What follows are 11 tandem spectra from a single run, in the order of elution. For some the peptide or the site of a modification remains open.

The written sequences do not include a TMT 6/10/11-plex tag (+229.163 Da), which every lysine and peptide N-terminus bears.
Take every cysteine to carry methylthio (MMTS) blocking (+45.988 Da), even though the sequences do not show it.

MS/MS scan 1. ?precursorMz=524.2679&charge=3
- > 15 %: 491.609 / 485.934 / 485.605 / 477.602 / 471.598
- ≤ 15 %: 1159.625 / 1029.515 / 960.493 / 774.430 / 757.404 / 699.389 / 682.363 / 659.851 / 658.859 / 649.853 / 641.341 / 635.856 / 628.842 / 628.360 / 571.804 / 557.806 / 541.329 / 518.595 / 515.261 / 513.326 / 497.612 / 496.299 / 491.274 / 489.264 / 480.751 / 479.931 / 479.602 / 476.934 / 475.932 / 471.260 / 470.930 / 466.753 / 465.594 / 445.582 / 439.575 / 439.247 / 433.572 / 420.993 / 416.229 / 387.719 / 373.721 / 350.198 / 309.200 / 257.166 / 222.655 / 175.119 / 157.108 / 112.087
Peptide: RATSEGES[+79.9663]LRR
Assignment confidence: secure
Mods: phosphorylation on S8
Calculated mass: 1569.7827 Da
Share of listed intensity explained: 49%
Bond coverage: 5 of 10
Matched peaks: 175.119 -> y1, 222.655 -> y3²⁺, 774.430 -> b5, 387.719 -> b5²⁺, 416.229 -> b6²⁺, 960.493 -> b7, 480.751 -> b7²⁺, 157.108 -> y1-H2O, 513.326 -> y4-H3PO4, 257.166 -> y4-H3PO4²⁺, 699.389 -> y6-H3PO4, 350.198 -> y6-H3PO4²⁺, 541.329 -> b3-NH3, 628.360 -> b4-NH3, 757.404 -> b5-NH3, 1029.515 -> b8-H3PO4, 515.261 -> b8-H3PO4²⁺, 571.804 -> b9-H3PO4²⁺, 649.853 -> b10-H3PO4²⁺, 491.609 -> p-H3PO4³⁺, 518.595 -> p-NH3³⁺, 112.087 -> imm. R-NH3

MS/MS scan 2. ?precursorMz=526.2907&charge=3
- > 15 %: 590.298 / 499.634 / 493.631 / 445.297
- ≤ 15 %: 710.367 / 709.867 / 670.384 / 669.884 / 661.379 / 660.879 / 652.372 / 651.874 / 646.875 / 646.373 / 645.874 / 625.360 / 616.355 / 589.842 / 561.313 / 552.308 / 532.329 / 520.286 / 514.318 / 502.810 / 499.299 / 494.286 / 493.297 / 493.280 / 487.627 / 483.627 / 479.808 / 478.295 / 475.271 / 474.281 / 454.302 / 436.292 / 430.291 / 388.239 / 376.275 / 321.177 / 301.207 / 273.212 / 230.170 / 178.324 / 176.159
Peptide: ASSDKS[+79.9663]SK
Assignment confidence: uncertain
Alternatives: ASSDKSS[+79.9663]K [uncertain]
The peaks do not settle the modification site.
Matched peaks (first sequence): 376.275 -> y1, 494.286 -> y4²⁺, 301.207 -> b1, 388.239 -> b2, 475.271 -> b3, 590.298 -> b4, 474.281 -> b5²⁺, 445.297 -> y2-H2O, 532.329 -> y3-H3PO4, 502.810 -> y5-H3PO4²⁺, 589.842 -> y7-H3PO4²⁺, 552.308 -> b7-H3PO4²⁺, 273.212 -> a1, 493.631 -> p-H3PO4³⁺, 520.286 -> p-H2O³⁺, 230.170 -> whole tag

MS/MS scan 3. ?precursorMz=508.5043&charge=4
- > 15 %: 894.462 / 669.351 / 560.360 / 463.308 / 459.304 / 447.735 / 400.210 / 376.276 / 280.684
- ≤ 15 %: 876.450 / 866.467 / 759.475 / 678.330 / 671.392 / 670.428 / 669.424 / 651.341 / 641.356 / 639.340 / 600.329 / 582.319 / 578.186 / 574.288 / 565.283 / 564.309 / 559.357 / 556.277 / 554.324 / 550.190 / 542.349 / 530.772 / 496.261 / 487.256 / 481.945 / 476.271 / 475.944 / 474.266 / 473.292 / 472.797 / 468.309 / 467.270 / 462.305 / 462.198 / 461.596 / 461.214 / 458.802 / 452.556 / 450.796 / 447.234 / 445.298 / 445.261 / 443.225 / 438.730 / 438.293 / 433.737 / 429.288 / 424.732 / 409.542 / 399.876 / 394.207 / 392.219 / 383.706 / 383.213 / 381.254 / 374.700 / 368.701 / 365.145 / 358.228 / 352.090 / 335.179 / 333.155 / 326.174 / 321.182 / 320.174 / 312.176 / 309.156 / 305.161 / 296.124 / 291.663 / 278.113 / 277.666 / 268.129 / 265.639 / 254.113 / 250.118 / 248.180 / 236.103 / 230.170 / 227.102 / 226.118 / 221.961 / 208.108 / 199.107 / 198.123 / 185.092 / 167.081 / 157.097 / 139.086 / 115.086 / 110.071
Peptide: QSHSPQPS[+79.9663]SPEPSK
Assignment confidence: uncertain
Alternatives: QSHSPQPSS[+79.9663]PEPSK [uncertain]
The peaks do not settle the modification site.
Matched peaks (first sequence): 376.276 -> y1, 463.308 -> y2, 560.360 -> y3, 280.684 -> y3²⁺, 358.228 -> b1, 445.261 -> b2, 582.319 -> b3, 291.663 -> b3²⁺, 669.351 -> b4, 335.179 -> b4²⁺, 383.706 -> b5²⁺, 894.462 -> b6, 447.735 -> b6²⁺, 496.261 -> b7²⁺, 445.298 -> y2-H2O, 542.349 -> y3-H2O, 671.392 -> y4-H2O, 564.309 -> b3-H2O, 651.341 -> b4-H2O, 326.174 -> b4-H2O²⁺, 374.700 -> b5-H2O²⁺, 876.450 -> b6-H2O, 438.730 -> b6-H2O²⁺, 487.256 -> b7-H2O²⁺, 530.772 -> b8-H3PO4²⁺, 574.288 -> b9-H3PO4²⁺, 554.324 -> a3, 641.356 -> a4, 866.467 -> a6, 157.097 -> internal SP-CO, 167.081 -> internal SP-H2O, 185.092 -> internal SP, 198.123 -> internal PQ-CO, 199.107 -> internal PE-CO, 226.118 -> internal PQ, 227.102 -> internal PE, 352.090 -> internal PS[+79.9663]S, 578.186 -> internal PS[+79.9663]SPE, 110.071 -> imm. H, 230.170 -> whole tag

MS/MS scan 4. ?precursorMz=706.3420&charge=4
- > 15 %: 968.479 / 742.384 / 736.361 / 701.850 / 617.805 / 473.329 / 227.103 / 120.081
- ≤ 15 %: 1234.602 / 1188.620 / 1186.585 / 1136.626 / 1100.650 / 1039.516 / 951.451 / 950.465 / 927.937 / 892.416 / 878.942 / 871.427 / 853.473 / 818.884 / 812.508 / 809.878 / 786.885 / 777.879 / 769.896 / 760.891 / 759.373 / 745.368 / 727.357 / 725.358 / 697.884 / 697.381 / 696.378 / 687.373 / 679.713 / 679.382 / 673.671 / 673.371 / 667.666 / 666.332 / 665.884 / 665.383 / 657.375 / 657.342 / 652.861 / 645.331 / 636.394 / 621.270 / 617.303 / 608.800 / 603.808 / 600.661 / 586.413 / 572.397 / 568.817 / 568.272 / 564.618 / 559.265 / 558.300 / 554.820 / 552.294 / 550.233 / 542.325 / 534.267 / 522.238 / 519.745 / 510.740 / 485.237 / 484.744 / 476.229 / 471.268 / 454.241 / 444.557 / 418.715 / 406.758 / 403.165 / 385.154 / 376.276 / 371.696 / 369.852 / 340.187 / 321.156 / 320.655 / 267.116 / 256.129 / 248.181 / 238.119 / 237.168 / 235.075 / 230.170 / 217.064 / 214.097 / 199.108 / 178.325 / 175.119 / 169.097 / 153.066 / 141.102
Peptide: SRS[+79.9663]PVDSPVPASM[+15.9949]FAPEPSSPGAAR
Assignment confidence: probable
Alternatives: S[+79.9663]RSPVDSPVPASM[+15.9949]FAPEPSSPGAAR [outside chance]
The peaks do not settle the modification site.
Mods: phosphorylation on S3 and oxidation on M13
Calculated mass: 2821.3309 Da
Share of listed intensity explained: 74%
Bond coverage: 18 of 24
Matched peaks (first sequence): 175.119 -> y1, 471.268 -> y5, 558.300 -> y6, 645.331 -> y7, 742.384 -> y8, 371.696 -> y8²⁺, 871.427 -> y9, 968.479 -> y10, 484.744 -> y10²⁺, 1039.516 -> y11, 1186.585 -> y12, 320.655 -> b3²⁺, 418.715 -> b5²⁺, 951.451 -> b6, 476.229 -> b6²⁺, 519.745 -> b7²⁺, 568.272 -> b8²⁺, 1234.602 -> b9, 617.805 -> b9²⁺, 666.332 -> b10²⁺, 701.850 -> b11²⁺, 745.368 -> b12²⁺, 818.884 -> b13²⁺, 892.416 -> b14²⁺, 927.937 -> b15²⁺, 454.241 -> y5-NH3, 725.358 -> y8-NH3, 950.465 -> y10-H2O, 542.325 -> b3-H3PO4, 853.473 -> b6-H3PO4, 510.740 -> b7-H2O²⁺, 559.265 -> b8-H2O²⁺, 1136.626 -> b9-H3PO4, 568.817 -> b9-H3PO4²⁺, 608.800 -> b9-H2O²⁺, 652.861 -> b11-H3PO4²⁺, 696.378 -> b12-H3PO4²⁺, 736.361 -> b12-H2O²⁺, 769.896 -> b13-H3PO4²⁺, 809.878 -> b13-H2O²⁺, 878.942 -> b15-H3PO4²⁺, 141.102 -> internal PA-CO, 169.097 -> internal PA, 199.108 -> internal PE-CO, 217.064 -> internal SM[+15.9949]-H2O, 227.103 -> internal PE, 235.075 -> internal SM[+15.9949], 238.119 -> internal PAS-H2O, 256.129 -> internal PAS, 403.165 -> internal PASM[+15.9949], 550.233 -> internal PASM[+15.9949]F, 621.270 -> internal PASM[+15.9949]FA, 120.081 -> imm. F, 230.170 -> whole tag

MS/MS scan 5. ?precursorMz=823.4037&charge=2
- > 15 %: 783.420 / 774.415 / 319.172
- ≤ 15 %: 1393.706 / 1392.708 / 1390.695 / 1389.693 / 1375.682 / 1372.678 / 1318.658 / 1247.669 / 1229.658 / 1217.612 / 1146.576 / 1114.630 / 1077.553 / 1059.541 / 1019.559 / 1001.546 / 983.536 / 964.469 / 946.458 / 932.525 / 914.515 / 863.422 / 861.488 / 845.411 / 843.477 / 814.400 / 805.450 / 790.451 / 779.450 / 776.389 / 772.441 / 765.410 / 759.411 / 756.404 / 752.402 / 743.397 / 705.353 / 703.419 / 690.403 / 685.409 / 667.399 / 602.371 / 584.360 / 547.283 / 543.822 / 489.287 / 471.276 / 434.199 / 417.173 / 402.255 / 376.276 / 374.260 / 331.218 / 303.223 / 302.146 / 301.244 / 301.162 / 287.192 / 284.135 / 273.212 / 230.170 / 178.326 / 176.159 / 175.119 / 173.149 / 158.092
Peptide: TASLTS[+79.9663]AASIDGSR
Assignment confidence: uncertain
Alternatives: TASLTSAAS[+79.9663]IDGSR [outside chance]; TASLT[+79.9663]SAASIDGSR [outside chance]; TAS[+79.9663]LTSAASIDGSR [outside chance]
The peaks do not settle the modification site.
Matched peaks (first sequence): 175.119 -> y1, 319.172 -> y3, 434.199 -> y4, 547.283 -> y5, 705.353 -> y7, 776.389 -> y8, 331.218 -> b1, 402.255 -> b2, 489.287 -> b3, 602.371 -> b4, 703.419 -> b5, 158.092 -> y1-NH3, 301.162 -> y3-H2O, 302.146 -> y3-NH3, 417.173 -> y4-NH3, 845.411 -> y9-H3PO4, 946.458 -> y10-H3PO4, 1059.541 -> y11-H3PO4, 1146.576 -> y12-H3PO4, 1217.612 -> y13-H3PO4, 471.276 -> b3-H2O, 584.360 -> b4-H2O, 685.409 -> b5-H2O, 772.441 -> b6-H3PO4, 843.477 -> b7-H3PO4, 914.515 -> b8-H3PO4, 1001.546 -> b9-H3PO4, 1114.630 -> b10-H3PO4, 1229.658 -> b11-H3PO4, 303.223 -> a1, 374.260 -> a2, 774.415 -> p-H3PO4²⁺, 814.400 -> p-H2O²⁺, 230.170 -> whole tag

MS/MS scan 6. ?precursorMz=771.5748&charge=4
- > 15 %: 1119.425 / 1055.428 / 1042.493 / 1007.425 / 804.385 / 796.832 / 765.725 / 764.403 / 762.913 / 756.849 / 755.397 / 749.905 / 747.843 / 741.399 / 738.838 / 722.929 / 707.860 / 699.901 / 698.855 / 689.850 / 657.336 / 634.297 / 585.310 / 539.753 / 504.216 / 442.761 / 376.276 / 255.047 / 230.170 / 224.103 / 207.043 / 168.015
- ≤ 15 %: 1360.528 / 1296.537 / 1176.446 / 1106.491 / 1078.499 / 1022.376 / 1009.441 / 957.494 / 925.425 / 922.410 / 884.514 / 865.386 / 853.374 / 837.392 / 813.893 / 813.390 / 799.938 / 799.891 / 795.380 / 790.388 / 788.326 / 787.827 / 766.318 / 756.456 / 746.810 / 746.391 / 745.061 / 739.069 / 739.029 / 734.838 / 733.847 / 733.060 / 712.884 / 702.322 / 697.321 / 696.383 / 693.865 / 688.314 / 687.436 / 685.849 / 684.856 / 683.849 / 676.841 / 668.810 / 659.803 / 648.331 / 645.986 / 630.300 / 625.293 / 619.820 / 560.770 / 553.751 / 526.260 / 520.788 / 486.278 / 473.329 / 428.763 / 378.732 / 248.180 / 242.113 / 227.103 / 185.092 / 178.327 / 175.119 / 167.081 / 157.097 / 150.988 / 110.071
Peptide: SRTLS[+79.9663]QS[+79.9663]SESGTLPSGPPGHTM[+15.9949]EVSC
Assignment confidence: uncertain
Alternatives: SRTLS[+79.9663]QSS[+79.9663]ESGTLPSGPPGHTM[+15.9949]EVSC [outside chance]
The peaks do not settle the modification site.
Matched peaks (first sequence): 168.015 -> y1, 255.047 -> y2, 1022.376 -> y9, 1119.425 -> y10, 1176.446 -> y11, 1360.528 -> y13, 787.827 -> y15²⁺, 687.436 -> b4, 1055.428 -> y10-CH4SO, 1296.537 -> y13-CH4SO, 756.456 -> b5-H3PO4, 378.732 -> b5-H3PO4²⁺, 884.514 -> b6-H3PO4, 442.761 -> b6-H3PO4²⁺, 526.260 -> b7-H3PO4²⁺, 634.297 -> b9-H3PO4²⁺, 756.849 -> b12-H3PO4²⁺, 796.832 -> b12-H2O²⁺, 813.390 -> b13-H3PO4²⁺, 853.374 -> b13-H2O²⁺, 224.103 -> internal PSG-H2O, 242.113 -> internal PSG, 110.071 -> imm. H, 230.170 -> whole tag, 788.326 -> y15²⁺ isotope, 813.893 -> b13-H3PO4²⁺ isotope

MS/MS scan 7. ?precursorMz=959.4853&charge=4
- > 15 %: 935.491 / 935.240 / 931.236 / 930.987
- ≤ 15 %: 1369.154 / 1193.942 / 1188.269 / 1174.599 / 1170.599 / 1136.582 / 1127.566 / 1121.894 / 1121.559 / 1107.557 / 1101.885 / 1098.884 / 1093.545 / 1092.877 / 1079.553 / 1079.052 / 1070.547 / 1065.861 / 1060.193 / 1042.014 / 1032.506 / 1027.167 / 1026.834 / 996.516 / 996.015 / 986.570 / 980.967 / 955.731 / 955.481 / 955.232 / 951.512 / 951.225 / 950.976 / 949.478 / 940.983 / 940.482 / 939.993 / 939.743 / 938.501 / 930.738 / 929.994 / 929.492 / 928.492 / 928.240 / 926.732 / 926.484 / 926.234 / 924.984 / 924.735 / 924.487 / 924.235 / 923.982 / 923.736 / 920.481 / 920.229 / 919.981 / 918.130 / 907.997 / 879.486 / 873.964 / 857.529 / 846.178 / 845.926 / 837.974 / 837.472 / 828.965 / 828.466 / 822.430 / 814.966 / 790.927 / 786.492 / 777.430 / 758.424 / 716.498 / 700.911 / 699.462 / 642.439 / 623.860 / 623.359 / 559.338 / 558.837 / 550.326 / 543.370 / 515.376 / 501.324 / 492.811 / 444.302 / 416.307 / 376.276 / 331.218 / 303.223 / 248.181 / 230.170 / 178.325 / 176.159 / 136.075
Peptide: TLVVGSAESYTSRPS[+79.9663]DSDVSLEEDREALRK
Assignment confidence: probable
Mods: phosphorylation on S15
Calculated mass: 3833.9090 Da
Share of listed intensity explained: 30%
Bond coverage: 17 of 29
Matched peaks: 376.276 -> y1, 716.498 -> y4, 501.324 -> y6²⁺, 558.837 -> y7²⁺, 623.359 -> y8²⁺, 837.472 -> y12²⁺, 938.501 -> y14²⁺, 996.015 -> y15²⁺, 331.218 -> b1, 444.302 -> b2, 543.370 -> b3, 642.439 -> b4, 699.462 -> b5, 786.492 -> b6, 857.529 -> b7, 986.570 -> b8, 790.927 -> b13²⁺, 492.811 -> y6-NH3²⁺, 550.326 -> y7-NH3²⁺, 828.466 -> y12-H2O²⁺, 828.965 -> y12-NH3²⁺, 929.492 -> y14-H2O²⁺, 929.994 -> y14-NH3²⁺, 1079.052 -> y17-H3PO4²⁺, 873.964 -> b15-H3PO4²⁺, 1032.506 -> b18-H3PO4²⁺, 303.223 -> a1, 416.307 -> a2, 515.376 -> a3, 955.232 -> p-NH3⁴⁺, 136.075 -> imm. Y, 230.170 -> whole tag, 559.338 -> y7²⁺ isotope, 623.860 -> y8²⁺ isotope, 837.974 -> y12²⁺ isotope, 955.481 -> p-NH3⁴⁺ isotope, 955.731 -> p-NH3⁴⁺ 2nd isotope, 996.516 -> y15²⁺ isotope, 1079.553 -> y17-H3PO4²⁺ isotope

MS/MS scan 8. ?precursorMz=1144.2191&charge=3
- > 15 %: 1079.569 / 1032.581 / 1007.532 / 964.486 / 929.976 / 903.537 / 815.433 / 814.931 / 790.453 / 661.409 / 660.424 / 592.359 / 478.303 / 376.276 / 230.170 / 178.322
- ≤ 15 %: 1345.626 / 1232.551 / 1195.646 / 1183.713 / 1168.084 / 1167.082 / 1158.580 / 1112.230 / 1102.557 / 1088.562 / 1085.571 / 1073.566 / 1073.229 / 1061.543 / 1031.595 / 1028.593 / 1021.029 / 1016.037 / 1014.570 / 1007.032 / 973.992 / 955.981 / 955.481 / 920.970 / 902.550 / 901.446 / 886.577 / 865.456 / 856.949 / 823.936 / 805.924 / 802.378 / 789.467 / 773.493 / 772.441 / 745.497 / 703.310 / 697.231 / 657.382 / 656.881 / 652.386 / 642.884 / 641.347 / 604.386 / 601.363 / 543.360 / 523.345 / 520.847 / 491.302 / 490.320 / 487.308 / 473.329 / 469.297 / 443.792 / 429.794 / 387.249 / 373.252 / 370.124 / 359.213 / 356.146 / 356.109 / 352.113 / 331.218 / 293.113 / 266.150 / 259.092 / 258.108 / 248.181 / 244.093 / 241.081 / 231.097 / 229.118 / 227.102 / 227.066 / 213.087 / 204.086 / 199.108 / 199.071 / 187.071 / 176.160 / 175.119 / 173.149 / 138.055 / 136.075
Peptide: EGKLS[+79.9663]LDEGGSDTESLY[+79.9663]EIEGLNK
Assignment confidence: uncertain
Alternatives: EGKLS[+79.9663]LDEGGSDTES[+79.9663]LYEIEGLNK [uncertain]
The peaks do not settle the modification site.
Matched peaks (first sequence): 376.276 -> y1, 490.320 -> y2, 660.424 -> y4, 789.467 -> y5, 902.550 -> y6, 1031.595 -> y7, 359.213 -> b1, 773.493 -> b3, 387.249 -> b3²⁺, 886.577 -> b4, 443.792 -> b4²⁺, 641.347 -> b7²⁺, 772.441 -> y5-NH3, 1014.570 -> y7-NH3, 478.303 -> b5-H3PO4²⁺, 1183.713 -> b7-H3PO4, 592.359 -> b7-H3PO4²⁺, 656.881 -> b8-H3PO4²⁺, 814.931 -> b12-H3PO4²⁺, 865.456 -> b13-H3PO4²⁺, 929.976 -> b14-H3PO4²⁺, 331.218 -> a1, 745.497 -> a3, 244.093 -> internal EGG, 136.075 -> imm. Y, 230.170 -> whole tag, 657.382 -> b8-H3PO4²⁺ isotope, 815.433 -> b12-H3PO4²⁺ isotope

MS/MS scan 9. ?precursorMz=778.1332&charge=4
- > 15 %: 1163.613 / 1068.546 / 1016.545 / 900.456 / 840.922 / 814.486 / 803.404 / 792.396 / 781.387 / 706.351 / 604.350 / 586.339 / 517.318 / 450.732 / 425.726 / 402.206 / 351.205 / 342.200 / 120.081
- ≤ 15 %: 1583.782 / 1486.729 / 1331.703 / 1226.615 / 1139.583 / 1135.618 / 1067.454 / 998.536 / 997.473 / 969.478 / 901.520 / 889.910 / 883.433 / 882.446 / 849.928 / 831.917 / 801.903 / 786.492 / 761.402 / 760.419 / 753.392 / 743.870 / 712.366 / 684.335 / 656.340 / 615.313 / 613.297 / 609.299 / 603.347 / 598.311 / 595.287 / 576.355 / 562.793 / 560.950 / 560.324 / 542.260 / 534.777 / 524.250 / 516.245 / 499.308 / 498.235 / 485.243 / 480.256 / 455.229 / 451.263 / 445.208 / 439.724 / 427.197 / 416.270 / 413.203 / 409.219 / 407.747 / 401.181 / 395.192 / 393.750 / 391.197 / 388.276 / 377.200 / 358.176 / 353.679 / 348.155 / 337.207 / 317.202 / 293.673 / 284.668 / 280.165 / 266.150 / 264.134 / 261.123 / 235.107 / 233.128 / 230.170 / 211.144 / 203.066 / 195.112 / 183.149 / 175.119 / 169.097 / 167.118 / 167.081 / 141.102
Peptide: SVTSPISDFPAPPPYSAVS[+79.9663]PPPEAFSR
Assignment confidence: secure
Mods: phosphorylation on S19
Calculated mass: 3108.5048 Da
Share of listed intensity explained: 80%
Bond coverage: 17 of 26
Matched peaks: 175.119 -> y1, 409.219 -> y3, 480.256 -> y4, 609.299 -> y5, 706.351 -> y6, 353.679 -> y6²⁺, 803.404 -> y7, 402.206 -> y7²⁺, 900.456 -> y8, 450.732 -> y8²⁺, 1067.454 -> y9, 889.910 -> y16²⁺, 317.202 -> b1, 416.270 -> b2, 517.318 -> b3, 604.350 -> b4, 814.486 -> b6, 901.520 -> b7, 1016.545 -> b8, 1163.613 -> b9, 1331.703 -> b11, 882.446 -> y8-H2O, 883.433 -> y8-NH3, 969.478 -> y9-H3PO4, 485.243 -> y9-H3PO4²⁺, 1068.546 -> y10-H3PO4, 534.777 -> y10-H3PO4²⁺, 1139.583 -> y11-H3PO4, 1226.615 -> y12-H3PO4, 1486.729 -> y14-H3PO4, 743.870 -> y14-H3PO4²⁺, 1583.782 -> y15-H3PO4, 792.396 -> y15-H3PO4²⁺, 840.922 -> y16-H3PO4²⁺, 499.308 -> b3-H2O, 586.339 -> b4-H2O, 998.536 -> b8-H2O, 388.276 -> a2, 576.355 -> a4, 786.492 -> a6, 1135.618 -> a9, 141.102 -> internal PA-CO, 167.118 -> internal PP-CO, 169.097 -> internal PA, 183.149 -> internal PI-CO, 195.112 -> internal PP, 203.066 -> internal SD, 211.144 -> internal PI, 233.128 -> internal PY-CO, 235.107 -> internal FS, 261.123 -> internal PY, 266.150 -> internal PAP, 348.155 -> internal PYS, 358.176 -> internal PPY, 395.192 -> internal PPEA, 413.203 -> internal PISD, 445.208 -> internal PPYS, 455.229 -> internal PPPY, 516.245 -> internal PPYSA, 542.260 -> internal PPPYS, 613.297 -> internal PPPYSA, 615.313 -> internal PPYSAV, 120.081 -> imm. F, 230.170 -> whole tag

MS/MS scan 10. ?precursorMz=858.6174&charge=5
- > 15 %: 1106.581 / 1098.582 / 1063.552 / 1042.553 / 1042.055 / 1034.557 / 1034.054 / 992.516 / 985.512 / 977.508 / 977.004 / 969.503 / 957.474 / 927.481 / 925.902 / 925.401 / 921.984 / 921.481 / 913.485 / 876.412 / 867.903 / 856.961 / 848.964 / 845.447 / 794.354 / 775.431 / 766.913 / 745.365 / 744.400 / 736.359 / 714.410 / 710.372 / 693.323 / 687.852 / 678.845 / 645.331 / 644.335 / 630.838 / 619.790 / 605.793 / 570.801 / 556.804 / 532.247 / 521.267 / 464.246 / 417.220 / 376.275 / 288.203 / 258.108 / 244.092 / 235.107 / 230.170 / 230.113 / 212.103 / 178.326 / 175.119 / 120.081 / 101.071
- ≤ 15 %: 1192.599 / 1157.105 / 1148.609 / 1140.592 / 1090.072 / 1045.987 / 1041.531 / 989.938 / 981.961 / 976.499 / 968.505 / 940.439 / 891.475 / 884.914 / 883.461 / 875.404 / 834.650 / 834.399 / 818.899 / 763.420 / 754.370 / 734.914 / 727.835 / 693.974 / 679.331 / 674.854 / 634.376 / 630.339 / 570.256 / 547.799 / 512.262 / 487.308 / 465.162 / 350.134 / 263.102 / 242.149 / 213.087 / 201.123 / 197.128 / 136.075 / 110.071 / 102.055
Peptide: RAGAEGS[+79.9663]SNVFSMFDQTQIQEFKEAFTVIDQNR
Assignment confidence: uncertain
Alternatives: RAGAEGSS[+79.9663]NVFSMFDQTQIQEFKEAFTVIDQNR [uncertain]
The peaks do not settle the modification site.
Matched peaks (first sequence): 175.119 -> y1, 417.220 -> y3, 532.247 -> y4, 645.331 -> y5, 744.400 -> y6, 845.447 -> y7, 992.516 -> y8, 1063.552 -> y9, 1192.599 -> y10, 775.431 -> y11²⁺, 848.964 -> y12²⁺, 913.485 -> y13²⁺, 977.508 -> y14²⁺, 1034.054 -> y15²⁺, 1148.609 -> y17²⁺, 714.410 -> b5, 570.256 -> b9²⁺, 619.790 -> b10²⁺, 693.323 -> b11²⁺, 766.913 -> y11-NH3²⁺, 968.505 -> y14-H2O²⁺, 927.481 -> b8-H3PO4, 464.246 -> b8-H3PO4²⁺, 1041.531 -> b9-H3PO4, 521.267 -> b9-H3PO4²⁺, 1140.592 -> b10-H3PO4, 570.801 -> b10-H3PO4²⁺, 644.335 -> b11-H3PO4²⁺, 687.852 -> b12-H3PO4²⁺, 727.835 -> b12-H2O²⁺, 201.123 -> internal TV, 212.103 -> internal QT-H2O, 230.113 -> internal QT, 235.107 -> internal FS, 242.149 -> internal QI, 244.092 -> internal DQ, 258.108 -> internal QE, 263.102 -> internal FD, 487.308 -> internal KE, 634.376 -> internal EFK, 763.420 -> internal EFKE, 101.071 -> imm. Q, 102.055 -> imm. E, 120.081 -> imm. F, 230.170 -> whole tag, 1034.557 -> y15²⁺ isotope

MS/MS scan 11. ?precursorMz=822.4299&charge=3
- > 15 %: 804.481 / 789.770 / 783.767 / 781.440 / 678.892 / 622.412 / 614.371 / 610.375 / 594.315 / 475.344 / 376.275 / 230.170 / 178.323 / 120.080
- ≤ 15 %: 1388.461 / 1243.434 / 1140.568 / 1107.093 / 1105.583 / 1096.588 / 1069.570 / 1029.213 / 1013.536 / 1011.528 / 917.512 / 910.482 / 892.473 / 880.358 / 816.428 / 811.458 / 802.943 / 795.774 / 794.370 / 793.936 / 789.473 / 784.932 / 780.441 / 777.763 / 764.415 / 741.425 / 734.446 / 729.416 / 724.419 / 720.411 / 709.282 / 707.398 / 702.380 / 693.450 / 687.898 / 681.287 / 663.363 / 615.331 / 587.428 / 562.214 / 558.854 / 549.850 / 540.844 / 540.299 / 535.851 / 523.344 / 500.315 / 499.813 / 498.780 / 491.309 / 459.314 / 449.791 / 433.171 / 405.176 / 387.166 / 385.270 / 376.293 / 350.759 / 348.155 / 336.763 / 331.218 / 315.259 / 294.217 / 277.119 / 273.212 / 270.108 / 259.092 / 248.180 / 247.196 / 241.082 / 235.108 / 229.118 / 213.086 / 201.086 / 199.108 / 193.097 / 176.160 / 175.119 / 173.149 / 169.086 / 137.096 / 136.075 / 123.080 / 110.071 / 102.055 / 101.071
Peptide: KLS[+79.9663]ETVEETEGNSFK
Assignment confidence: secure
Mods: phosphorylation on S3
Calculated mass: 2464.2707 Da
Share of listed intensity explained: 46%
Bond coverage: 11 of 14
Matched peaks: 376.275 -> y1, 523.344 -> y2, 610.375 -> y3, 724.419 -> y4, 781.440 -> y5, 910.482 -> y6, 1011.528 -> y7, 1140.568 -> y8, 587.428 -> b1, 294.217 -> b1²⁺, 350.759 -> b2²⁺, 498.780 -> b4²⁺, 663.363 -> b7²⁺, 707.398 -> y4-NH3, 764.415 -> y5-NH3, 892.473 -> y6-H2O, 385.270 -> b3-H3PO4²⁺, 449.791 -> b4-H3PO4²⁺, 500.315 -> b5-H3PO4²⁺, 540.299 -> b5-H2O²⁺, 549.850 -> b6-H3PO4²⁺, 614.371 -> b7-H3PO4²⁺, 678.892 -> b8-H3PO4²⁺, 729.416 -> b9-H3PO4²⁺, 793.936 -> b10-H3PO4²⁺, 789.770 -> p-H3PO4³⁺, 816.428 -> p-H2O³⁺, 102.055 -> imm. E, 120.080 -> imm. F, 230.170 -> whole tag

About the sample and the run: The sample was obtained from Mus musculus. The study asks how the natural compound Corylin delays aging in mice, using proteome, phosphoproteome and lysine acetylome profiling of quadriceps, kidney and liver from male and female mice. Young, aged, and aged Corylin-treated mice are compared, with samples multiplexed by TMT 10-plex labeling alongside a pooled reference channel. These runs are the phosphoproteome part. Conditions of this sample: strain: C57BL/6J; material: quadriceps muscle; extract: TiO2 phosphopeptide enrichment (acetyl-lysine flow-through); sex: male; mixed groups: young, aged, aged + Corylin, pooled reference. The digesting enzyme was trypsin. Instrument used: Orbitrap Fusion Lumos.